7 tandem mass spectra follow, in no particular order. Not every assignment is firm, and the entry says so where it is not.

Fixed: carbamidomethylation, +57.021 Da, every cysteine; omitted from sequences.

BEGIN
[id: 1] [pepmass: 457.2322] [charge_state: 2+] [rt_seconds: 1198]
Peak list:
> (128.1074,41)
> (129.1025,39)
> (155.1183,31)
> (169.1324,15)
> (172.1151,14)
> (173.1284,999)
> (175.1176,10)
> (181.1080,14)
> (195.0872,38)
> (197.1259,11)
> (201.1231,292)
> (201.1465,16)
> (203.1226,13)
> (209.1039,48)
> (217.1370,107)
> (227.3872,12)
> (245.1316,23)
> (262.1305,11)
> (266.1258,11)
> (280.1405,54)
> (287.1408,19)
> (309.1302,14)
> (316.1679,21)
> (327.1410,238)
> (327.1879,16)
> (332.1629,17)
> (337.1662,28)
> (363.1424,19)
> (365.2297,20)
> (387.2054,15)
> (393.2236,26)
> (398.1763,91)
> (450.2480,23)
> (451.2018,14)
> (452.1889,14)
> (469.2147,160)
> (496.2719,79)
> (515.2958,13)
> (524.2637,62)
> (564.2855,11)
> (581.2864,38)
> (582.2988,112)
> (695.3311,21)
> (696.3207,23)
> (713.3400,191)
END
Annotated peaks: 327.14 [y3+ +HGN], 398.18 [y4+ +A], 469.21 [y5+ +A], 582.30 [y6+ +I], 713.34 [y7+ +M], 201.12 [b2+ +TV], 332.16 [b3+ +M], 309.13 [y3-H2O+], 452.19 [y5-NH3+], 173.13 [a2+], 181.11 [int(AH-CO)], 195.09 [int(HG)], 209.10 [int(AH)], 217.14 [int(MI-CO)], 245.13 [int(MI)], 266.13 [int(AHG)], 280.14 [int(AAH)], 316.17 [int(MIA)], 387.21 [int(MIAA)], 393.22 [int(IAAH)]
Peptide: TVMIAAHGN, firm, 99%

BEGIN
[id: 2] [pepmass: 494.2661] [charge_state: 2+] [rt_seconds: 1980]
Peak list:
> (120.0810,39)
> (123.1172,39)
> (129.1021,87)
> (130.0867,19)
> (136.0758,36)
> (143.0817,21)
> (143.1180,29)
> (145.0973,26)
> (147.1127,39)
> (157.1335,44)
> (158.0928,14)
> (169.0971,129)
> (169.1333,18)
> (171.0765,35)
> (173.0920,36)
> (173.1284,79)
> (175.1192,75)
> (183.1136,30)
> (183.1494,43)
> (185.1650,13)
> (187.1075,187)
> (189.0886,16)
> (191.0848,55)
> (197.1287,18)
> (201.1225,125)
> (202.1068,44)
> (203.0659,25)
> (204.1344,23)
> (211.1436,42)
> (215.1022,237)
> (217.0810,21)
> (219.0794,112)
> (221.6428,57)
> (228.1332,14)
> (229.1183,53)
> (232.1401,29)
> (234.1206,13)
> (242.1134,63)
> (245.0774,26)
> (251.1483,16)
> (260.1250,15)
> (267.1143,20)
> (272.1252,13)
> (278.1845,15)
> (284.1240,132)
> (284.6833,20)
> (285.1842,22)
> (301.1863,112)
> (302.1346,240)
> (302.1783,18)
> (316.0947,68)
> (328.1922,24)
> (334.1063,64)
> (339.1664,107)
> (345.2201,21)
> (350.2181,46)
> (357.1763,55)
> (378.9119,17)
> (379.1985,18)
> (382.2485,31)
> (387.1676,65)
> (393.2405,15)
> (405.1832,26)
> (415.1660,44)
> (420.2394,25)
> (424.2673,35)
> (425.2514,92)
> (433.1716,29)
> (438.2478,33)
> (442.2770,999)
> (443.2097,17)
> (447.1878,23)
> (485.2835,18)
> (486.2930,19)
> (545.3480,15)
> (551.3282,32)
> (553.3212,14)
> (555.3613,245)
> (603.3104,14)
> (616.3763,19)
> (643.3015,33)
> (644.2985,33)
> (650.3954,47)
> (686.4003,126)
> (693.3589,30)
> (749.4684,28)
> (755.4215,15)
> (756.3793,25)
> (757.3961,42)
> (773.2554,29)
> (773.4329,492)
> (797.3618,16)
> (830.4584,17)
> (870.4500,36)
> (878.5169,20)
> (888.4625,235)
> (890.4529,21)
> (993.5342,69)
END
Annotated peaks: 175.12 [y1+ +R], 232.14 [y2+ +G], 345.22 [y3+ +I], 442.28 [y4+ +P], 221.64 [y4++], 555.36 [y5+ +I], 278.18 [y5++], 686.40 [y6+ +M], 773.43 [y7+ +S], 888.46 [y8+ +D], 215.10 [b2+ +VD], 302.13 [b3+ +S], 433.17 [b4+ +M], 158.09 [y1-NH3+], 424.27 [y4-H2O+], 425.25 [y4-NH3+], 755.42 [y7-H2O+], 870.45 [y8-H2O+], 284.12 [b3-H2O+], 415.17 [b4-H2O+], 187.11 [a2+], 405.18 [a4+], 183.15 [int(IP-CO)], 191.08 [int(SM-CO)], 203.07 [int(DS)], 211.14 [int(IP)], 219.08 [int(SM)], 316.09 [int(DSM-H2O)], 334.11 [int(DSM)], 447.19 [int(DSMI)]
Peptide: VDSMIPIGR, firm, 99%

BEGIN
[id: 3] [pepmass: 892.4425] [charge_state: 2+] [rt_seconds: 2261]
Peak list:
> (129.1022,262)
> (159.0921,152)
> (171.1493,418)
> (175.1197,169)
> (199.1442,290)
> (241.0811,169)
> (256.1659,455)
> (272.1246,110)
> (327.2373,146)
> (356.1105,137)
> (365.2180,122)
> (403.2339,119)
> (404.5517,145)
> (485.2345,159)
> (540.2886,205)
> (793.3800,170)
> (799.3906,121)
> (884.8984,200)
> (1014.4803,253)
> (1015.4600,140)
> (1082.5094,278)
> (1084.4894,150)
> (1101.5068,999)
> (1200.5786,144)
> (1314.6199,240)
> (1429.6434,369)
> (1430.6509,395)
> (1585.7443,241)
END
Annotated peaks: 175.12 [y1+ +R], 403.23 [y3+ +EV], 540.29 [y4+ +H], 799.39 [y6+ +QM], 1014.48 [y8+ +SQ], 1101.51 [y9+ +S], 1200.58 [y10+ +V], 1314.62 [y11+ +N], 1429.64 [y12+ +D], 1585.74 [y14+ +GV], 793.38 [y14++], 199.14 [b2+ +VV], 256.17 [b3+ +G], 1084.49 [y9-NH3+], 171.15 [a2+], 272.12 [int(GVD)], 1430.65 [y12+ M+1]
Peptide: VVGVDNVSSQQMHEVR, firm, 99%

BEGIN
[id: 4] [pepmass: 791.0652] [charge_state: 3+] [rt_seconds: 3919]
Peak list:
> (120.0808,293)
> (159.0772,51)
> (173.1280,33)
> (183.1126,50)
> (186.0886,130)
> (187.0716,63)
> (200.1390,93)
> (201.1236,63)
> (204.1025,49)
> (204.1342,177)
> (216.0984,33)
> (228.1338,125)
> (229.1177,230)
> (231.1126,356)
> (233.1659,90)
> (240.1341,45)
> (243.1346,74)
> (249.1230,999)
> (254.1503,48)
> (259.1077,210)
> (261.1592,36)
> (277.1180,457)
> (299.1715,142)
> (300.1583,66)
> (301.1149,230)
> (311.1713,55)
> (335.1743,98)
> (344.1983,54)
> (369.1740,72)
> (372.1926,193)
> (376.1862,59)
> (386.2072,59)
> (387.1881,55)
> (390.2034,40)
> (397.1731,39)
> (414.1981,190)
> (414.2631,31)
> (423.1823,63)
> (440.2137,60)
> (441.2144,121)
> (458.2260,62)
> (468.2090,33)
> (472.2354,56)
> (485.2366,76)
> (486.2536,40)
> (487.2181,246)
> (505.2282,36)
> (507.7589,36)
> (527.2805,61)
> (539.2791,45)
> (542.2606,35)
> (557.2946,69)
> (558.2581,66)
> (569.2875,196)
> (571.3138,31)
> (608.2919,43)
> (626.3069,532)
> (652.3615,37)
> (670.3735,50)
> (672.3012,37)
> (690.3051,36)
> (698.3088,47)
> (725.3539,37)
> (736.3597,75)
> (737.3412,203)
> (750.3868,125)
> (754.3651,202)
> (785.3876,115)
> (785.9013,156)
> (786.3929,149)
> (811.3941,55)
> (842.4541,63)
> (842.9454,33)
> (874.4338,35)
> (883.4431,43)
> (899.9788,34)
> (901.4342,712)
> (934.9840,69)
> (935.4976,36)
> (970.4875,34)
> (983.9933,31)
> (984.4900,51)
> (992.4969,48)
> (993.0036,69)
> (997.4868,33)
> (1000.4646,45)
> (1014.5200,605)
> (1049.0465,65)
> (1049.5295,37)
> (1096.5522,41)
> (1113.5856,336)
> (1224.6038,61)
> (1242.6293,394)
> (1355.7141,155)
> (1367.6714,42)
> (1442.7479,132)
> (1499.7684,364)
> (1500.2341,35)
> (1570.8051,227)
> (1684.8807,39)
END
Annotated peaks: -
Peptide: unassigned

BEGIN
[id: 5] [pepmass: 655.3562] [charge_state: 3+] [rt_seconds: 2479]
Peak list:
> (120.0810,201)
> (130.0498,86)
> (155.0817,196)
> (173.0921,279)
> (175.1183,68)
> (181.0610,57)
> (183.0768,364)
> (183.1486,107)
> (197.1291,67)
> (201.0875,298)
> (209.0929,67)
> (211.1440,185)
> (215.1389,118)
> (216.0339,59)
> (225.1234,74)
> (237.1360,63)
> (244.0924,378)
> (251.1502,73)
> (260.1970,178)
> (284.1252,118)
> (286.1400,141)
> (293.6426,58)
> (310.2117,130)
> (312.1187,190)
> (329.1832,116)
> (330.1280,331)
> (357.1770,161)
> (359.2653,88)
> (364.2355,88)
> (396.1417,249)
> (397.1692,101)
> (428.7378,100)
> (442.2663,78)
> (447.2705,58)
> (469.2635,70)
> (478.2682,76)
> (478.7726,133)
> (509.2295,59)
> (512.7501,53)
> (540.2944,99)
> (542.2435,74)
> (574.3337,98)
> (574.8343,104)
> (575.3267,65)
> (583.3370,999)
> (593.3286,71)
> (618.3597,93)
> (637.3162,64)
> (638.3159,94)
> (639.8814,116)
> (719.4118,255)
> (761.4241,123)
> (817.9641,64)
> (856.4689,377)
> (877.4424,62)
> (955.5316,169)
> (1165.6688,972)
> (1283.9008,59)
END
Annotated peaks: 175.12 [y1+ +R], 618.36 [y6+], 719.41 [y7+ +T], 856.47 [y8+ +H], 428.74 [y8++], 955.53 [y9+ +V], 478.27 [y9++], 1165.67 [y11+ +PI], 583.34 [y11++], 639.88 [y12++ +I], 761.42 [y15++ +GDA], 817.96 [y16++ +L], 201.09 [b2+ +EA], 330.13 [b3+ +E], 469.26 [y9-H2O++], 574.33 [y11-H2O++], 574.83 [y11-NH3++], 183.08 [b2-H2O+], 312.12 [b3-H2O+], 173.09 [a2+], 183.15 [int(IP-CO)], 197.13 [int(TI-H2O)], 211.14 [int(IP)], 215.14 [int(TI)], 237.14 [int(VH)], 244.09 [int(GDA)], 286.14 [int(LGD)], 310.21 [int(PIV)], 357.18 [int(LGDA)], 447.27 [int(PIVH)]
Peptide: EAELGDAIPIVHTTIAGTR, firm, 99%

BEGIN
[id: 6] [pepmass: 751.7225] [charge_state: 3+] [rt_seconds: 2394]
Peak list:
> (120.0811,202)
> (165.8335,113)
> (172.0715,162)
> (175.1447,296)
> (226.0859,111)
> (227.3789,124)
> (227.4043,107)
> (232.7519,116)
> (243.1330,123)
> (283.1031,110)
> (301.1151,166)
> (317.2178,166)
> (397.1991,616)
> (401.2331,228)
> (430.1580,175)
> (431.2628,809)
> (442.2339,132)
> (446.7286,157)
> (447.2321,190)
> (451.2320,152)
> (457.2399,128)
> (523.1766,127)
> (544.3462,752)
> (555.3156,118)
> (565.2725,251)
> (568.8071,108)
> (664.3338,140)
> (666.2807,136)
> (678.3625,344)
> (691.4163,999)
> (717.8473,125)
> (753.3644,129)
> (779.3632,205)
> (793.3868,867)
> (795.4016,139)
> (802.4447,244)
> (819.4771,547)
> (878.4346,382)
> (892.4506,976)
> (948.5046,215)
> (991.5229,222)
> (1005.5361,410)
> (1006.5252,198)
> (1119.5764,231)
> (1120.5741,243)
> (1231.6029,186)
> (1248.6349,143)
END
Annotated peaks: 565.27 [y4+], 678.36 [y5+ +I], 793.39 [y6+ +D], 397.20 [y6++], 892.45 [y7+ +V], 446.73 [y7++], 1005.54 [y8+ +I], 1248.63 [y10+ +DK], 779.36 [b15-NH3++], 120.08 [immonium F], 447.23 [y7++ M+1]
Peptide: KSVDSAMDAVDKIVDIFENR at M+1, fair, 80% / anything else, speculative, 20%

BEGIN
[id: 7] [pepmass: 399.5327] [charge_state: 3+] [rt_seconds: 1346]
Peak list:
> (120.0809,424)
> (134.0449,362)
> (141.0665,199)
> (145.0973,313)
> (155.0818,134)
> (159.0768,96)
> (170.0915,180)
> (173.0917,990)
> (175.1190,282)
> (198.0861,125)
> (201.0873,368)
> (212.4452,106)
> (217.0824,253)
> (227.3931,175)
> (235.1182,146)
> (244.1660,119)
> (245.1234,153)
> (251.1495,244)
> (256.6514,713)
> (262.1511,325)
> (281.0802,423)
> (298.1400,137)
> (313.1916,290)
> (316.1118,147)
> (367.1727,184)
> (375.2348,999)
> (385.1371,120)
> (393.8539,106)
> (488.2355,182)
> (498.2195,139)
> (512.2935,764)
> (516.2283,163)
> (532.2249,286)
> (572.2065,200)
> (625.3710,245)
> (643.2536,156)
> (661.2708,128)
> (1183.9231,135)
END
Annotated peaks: 175.12 [y1+ +R], 262.15 [y2+ +S], 375.23 [y3+ +L], 512.29 [y4+ +H], 256.65 [y4++], 625.37 [y5+ +L], 313.19 [y5++], 159.08 [b2+ +GT], 572.21 [b6+], 245.12 [y2-NH3+], 141.07 [b2-H2O+], 198.09 [b3-H2O+], 393.85 [parent-NH3+++], 251.15 [int(LH)]
Peptide: GTGNME(-18.01)LHLSR, fair, 65% / GT(-18.01)GNMELHLSR, speculative, 15% / anything else, speculative, 20%

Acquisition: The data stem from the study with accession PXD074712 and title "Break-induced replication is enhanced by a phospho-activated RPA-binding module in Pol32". The study covers Escherichia coli and Saccharomyces cerevisiae. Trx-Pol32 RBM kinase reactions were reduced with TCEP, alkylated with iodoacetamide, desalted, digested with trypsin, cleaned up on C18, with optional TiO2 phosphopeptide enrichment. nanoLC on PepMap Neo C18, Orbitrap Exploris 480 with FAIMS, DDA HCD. Enzymatic digestion was performed using trypsin. Instrument: Orbitrap Exploris 480 (fragmentation by HCD).